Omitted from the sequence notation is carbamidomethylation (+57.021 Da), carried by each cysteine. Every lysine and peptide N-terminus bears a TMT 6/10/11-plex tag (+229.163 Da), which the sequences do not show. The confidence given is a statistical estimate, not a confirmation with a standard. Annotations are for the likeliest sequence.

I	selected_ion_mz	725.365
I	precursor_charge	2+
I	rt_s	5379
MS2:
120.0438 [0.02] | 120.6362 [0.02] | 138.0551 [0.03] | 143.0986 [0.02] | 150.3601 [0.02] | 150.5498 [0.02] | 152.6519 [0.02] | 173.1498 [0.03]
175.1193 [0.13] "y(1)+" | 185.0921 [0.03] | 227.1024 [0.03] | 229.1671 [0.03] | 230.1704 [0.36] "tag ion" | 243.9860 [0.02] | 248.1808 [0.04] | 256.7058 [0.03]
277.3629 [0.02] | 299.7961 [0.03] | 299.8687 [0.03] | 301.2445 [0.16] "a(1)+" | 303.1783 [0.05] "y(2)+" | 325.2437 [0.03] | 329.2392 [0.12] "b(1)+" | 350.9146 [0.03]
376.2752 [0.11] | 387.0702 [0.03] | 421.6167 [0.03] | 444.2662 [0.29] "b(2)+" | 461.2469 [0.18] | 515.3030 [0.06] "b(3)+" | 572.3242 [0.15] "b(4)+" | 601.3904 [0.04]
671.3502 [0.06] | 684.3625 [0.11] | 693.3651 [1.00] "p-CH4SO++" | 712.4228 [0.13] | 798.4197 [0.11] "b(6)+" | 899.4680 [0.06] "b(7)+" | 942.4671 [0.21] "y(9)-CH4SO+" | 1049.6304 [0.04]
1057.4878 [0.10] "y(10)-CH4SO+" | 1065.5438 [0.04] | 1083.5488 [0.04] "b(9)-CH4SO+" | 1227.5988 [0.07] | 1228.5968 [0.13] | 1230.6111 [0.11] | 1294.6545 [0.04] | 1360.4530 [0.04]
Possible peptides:
1) VDAGPETM[+15.9949]TQR | 99%
Calculated mass: 1448.7132 Da; Share of listed intensity explained: 63%; Species: Homo sapiens; Precursor neutral mass: 1448.715 Da; Specificity: one end was not made by the enzyme

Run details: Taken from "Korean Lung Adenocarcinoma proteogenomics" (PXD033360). The sample under study is from Homo sapiens. Recorded for this sample: material: lung tissue; clinical group: never-smoker lung adenocarcinoma without EGFR or ALK alteration; extract: tryptic peptides, high-pH reversed-phase fraction, global proteome; fraction: 13. Proteins were proteolysed with trypsin. Fragmentation was carried out by HCD, with Q Exactive as the instrument.